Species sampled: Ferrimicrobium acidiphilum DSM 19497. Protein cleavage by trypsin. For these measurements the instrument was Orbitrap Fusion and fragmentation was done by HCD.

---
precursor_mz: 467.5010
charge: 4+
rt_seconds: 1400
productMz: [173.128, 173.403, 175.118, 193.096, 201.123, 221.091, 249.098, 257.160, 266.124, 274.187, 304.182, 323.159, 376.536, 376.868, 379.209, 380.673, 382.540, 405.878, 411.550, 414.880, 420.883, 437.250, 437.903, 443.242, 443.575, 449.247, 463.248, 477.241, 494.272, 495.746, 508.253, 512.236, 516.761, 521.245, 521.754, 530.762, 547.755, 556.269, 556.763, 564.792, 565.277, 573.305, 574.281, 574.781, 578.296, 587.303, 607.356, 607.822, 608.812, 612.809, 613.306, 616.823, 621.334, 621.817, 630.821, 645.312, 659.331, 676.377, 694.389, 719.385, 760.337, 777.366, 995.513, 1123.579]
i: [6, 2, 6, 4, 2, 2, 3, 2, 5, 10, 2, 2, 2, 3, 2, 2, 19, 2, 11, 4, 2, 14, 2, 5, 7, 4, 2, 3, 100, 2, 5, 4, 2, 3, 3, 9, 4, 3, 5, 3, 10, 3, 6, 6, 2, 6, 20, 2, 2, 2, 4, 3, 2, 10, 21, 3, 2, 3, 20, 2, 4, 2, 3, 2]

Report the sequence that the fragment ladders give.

Precursor m/z = 467.5010, charge = 4+, neutral mass = 1865.975 Da.

Take water plus a proton (19.018) as the start and read the y series from the C-terminus:
y1 175.118: +156.100 = R
y2 274.187: +99.069 = V
y3 437.250: +163.063 = Y
y4 494.272: +57.022 = G
y5 607.356: +113.084 = L/I
y6 694.389: +87.033 = S
From the last y ion up to MH+: 1172.59 = a gap, left open

b series, read from the N-terminus, beginning at a proton (1.007):
b2 266.124: +265.117 = possibly H + Q (order not shown)
b3 379.209: +113.085 = L/I
b4 508.253: +129.044 = E
b5 645.312: +137.059 = H
b6 760.337: +115.025 = D

b 760.337 plus y 694.389 differs from the neutral mass plus two protons by 413.26 = a gap, left open

What the steps support is (265.117 Da)LEHD(413.26 Da)SLGYVR; they leave the rest open. Each L may be isoleucine.

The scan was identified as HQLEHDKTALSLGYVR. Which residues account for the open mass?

- HQ: calculated 265.117, observed 265.117
- KTAL: calculated 413.264, observed 413.26
Peptide mass: 1865.975 Da (calculated).

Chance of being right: 99%
Annotation:
173.13  internal-LS-CO
175.12  y1
193.10  internal-GY-CO
201.12  internal-LS
221.09  internal-GY
249.10  b2-NH3
257.16  y2-NH3
266.12  b2
274.19  y2
304.18  y5^2
323.16  b5^2
379.21  b3
380.67  b6^2
420.88  b11^3
437.25  y3
463.25  precursor-NH3^4
477.24  y4-NH3
494.27  y4
508.25  b4
521.75  b9-H2O^2
530.76  b9^2
578.30  b10-H2O^2
587.30  b10^2
607.36  y5
621.82  b11-H2O^2
630.82  b11^2
645.31  b5
676.38  y6-H2O
694.39  y6
760.34  b6